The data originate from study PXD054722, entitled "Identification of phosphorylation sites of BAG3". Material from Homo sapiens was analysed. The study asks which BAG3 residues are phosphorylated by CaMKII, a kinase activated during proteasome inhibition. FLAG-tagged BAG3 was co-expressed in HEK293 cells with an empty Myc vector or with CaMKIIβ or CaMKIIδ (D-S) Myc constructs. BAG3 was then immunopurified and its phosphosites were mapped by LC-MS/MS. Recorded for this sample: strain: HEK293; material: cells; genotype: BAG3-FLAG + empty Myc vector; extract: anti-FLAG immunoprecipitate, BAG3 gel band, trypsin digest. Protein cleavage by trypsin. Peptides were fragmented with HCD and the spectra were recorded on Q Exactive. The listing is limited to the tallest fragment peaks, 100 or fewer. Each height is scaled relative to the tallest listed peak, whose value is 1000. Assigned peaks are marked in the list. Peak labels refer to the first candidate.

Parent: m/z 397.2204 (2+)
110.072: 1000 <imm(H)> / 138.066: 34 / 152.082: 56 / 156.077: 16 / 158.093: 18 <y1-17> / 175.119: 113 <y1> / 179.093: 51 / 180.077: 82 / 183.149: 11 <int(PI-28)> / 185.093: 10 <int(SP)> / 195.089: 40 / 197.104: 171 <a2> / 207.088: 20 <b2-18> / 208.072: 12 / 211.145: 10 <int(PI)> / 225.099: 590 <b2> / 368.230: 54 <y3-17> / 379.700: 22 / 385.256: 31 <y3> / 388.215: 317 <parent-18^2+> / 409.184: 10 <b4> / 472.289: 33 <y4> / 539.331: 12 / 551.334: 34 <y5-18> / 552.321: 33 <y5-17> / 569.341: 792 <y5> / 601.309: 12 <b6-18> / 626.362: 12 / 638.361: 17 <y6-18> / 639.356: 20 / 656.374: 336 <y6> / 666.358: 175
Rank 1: HSPSPIR
Conf.: 0.99
PTMs: none
Chemical formula: C34H56N12O10
Calculated monoisotopic mass: 792.4242 Da
Mass error: +2.5 ppm
Backbone bonds with an ion: 5 of 6
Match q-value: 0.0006
Residues whose order the peaks leave open: P5-I6